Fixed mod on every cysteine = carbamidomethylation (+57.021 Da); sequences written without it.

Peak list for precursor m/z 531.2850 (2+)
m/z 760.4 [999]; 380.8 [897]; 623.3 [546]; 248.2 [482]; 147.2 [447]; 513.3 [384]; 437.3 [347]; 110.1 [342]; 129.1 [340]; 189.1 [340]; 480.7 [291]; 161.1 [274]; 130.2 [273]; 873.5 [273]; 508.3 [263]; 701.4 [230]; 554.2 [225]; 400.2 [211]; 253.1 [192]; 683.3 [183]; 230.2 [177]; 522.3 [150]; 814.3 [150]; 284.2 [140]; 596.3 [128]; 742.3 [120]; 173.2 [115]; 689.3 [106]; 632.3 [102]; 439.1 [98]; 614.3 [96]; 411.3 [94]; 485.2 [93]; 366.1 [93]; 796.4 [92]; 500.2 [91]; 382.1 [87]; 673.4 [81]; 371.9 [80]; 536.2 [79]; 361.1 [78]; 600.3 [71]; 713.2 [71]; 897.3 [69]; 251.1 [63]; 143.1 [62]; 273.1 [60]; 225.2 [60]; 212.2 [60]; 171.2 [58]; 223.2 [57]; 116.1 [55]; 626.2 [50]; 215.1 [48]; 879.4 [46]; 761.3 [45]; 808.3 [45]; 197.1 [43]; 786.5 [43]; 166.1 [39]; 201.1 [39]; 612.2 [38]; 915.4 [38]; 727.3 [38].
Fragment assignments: y(1) = 147.2, y(2) = 248.2, y(3) = 361.1, y(4) = 508.3, y(5) = 623.3, y(6) = 760.4, y(6)(2+) = 380.8, y(7) = 873.5, y(7)(2+) = 437.3, y(8)(2+) = 480.7, b(2) = 189.1, b(4) = 439.1, b(5) = 554.2, b(6) = 701.4, b(7) = 814.3, b(8) = 915.4, y(1)-H2O = 129.1, y(2)-H2O = 230.2, b(2)-H2O = 171.2, b(3)-H2O = 284.2, b(5)-H2O = 536.2, b(6)-H2O = 683.3, b(7)-H2O = 796.4, b(8)-H2O = 897.3, a(2) = 161.1, a(4) = 411.3, a(6) = 673.4, a(7) = 786.5, prec-H2O(2+) = 522.3, immonium H = 110.1, y(6) 13C = 761.3
Peptide matches: {"TSIHDFLTK": "firm, 99%"}
Mods: none | Theoretical neutral mass: 1060.5553 Da | Bond coverage: 8 of 8 | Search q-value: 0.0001 | Order not fixed by the main ion series: none

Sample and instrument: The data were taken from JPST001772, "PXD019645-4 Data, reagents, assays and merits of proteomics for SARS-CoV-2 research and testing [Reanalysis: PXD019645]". Enzymatic digestion was performed using trypsin. The peptides were measured on Orbitrap Fusion Lumos. Fragments were measured at unit resolution, so match them within 0.5 m/z.